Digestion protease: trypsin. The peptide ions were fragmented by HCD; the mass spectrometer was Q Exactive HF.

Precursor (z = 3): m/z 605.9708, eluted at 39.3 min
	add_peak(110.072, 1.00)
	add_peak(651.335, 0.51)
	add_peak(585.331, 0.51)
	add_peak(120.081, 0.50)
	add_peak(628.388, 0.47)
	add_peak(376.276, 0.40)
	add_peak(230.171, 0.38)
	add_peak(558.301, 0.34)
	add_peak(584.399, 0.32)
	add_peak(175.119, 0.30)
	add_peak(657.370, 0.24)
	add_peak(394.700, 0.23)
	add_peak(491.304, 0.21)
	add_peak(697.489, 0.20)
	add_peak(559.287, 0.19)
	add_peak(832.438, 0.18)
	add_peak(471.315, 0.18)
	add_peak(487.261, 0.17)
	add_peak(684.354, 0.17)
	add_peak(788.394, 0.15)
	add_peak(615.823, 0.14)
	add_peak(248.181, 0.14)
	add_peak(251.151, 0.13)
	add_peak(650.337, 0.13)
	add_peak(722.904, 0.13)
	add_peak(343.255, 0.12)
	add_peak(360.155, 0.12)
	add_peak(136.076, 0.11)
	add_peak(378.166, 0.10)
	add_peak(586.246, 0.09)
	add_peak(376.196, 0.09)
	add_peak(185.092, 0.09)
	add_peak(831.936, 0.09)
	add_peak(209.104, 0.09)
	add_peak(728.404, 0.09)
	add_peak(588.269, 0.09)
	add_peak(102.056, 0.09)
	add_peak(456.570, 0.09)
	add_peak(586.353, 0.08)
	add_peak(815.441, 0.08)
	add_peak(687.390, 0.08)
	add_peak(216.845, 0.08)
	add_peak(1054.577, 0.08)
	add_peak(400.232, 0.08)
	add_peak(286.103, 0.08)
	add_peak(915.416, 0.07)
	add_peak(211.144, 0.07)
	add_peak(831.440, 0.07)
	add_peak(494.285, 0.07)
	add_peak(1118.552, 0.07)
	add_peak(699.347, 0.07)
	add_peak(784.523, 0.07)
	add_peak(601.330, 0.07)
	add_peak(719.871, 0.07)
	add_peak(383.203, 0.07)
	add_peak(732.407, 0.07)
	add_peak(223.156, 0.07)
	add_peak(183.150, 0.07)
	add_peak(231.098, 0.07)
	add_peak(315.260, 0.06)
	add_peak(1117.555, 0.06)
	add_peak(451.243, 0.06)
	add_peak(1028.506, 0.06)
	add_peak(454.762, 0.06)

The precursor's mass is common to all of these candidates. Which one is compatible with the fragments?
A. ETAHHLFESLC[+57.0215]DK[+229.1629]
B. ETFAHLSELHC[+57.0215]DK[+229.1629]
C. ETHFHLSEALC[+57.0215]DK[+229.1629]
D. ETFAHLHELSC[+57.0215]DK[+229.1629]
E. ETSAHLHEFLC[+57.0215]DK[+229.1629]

Option B: ETFAHLSELHC[+57.0215]DK[+229.1629].

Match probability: 0.99
Peak assignments: a1+ at 102.056, imm H at 110.072, imm F at 120.081, int(AH) at 209.104, int(HL-CO) at 223.156, tag ion at 230.171, b2+ at 231.098, int(HL) at 251.151, b3-H2O+ at 360.155, y1+ at 376.276, b3+ at 378.166, y4++ at 394.700, y5++ at 451.243, y2+ at 491.304, y8++ at 615.823, y3+ at 651.335, y9++ at 684.354, b6+ at 699.347, y10++ at 719.871, y4+ at 788.394, b8+ at 915.416, b9+ at 1028.506, y7+ at 1117.555, y7+ isotope at 1118.552